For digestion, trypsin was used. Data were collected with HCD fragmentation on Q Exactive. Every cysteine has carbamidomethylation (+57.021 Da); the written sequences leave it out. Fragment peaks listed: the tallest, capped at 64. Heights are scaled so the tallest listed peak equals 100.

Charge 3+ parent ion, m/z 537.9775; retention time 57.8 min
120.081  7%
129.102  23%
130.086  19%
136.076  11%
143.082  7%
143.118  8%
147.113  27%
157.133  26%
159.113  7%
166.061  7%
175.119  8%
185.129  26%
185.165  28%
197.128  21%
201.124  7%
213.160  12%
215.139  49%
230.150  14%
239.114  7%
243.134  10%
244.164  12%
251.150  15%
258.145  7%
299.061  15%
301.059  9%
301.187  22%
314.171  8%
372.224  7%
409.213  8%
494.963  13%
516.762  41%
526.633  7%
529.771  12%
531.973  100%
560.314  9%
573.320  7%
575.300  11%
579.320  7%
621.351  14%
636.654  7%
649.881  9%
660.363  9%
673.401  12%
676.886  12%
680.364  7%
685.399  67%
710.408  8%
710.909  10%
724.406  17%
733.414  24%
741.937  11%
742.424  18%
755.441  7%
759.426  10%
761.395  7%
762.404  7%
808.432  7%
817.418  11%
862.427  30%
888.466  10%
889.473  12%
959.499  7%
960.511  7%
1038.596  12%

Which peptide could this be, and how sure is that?
ELALRNELIRQEK (confident, 99%)

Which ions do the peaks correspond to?
p-H2O+++ (531.973); y11++ (685.399); a2+ (215.139); y1+ (147.113); LA-CO internal (157.133); LA internal (185.129); b12++ (733.414); y1-H2O+ (129.102); y1-NH3+ (130.086); b12-H2O++ (724.406); y12+++ (494.963); y5+ (673.401); y11-NH3++ (676.886); y12++ (741.937); b2+ (243.134); y10++ (649.881); y4+ (560.314); b3+ (314.171); y2-H2O+ (258.145); b7-H2O+ (808.432)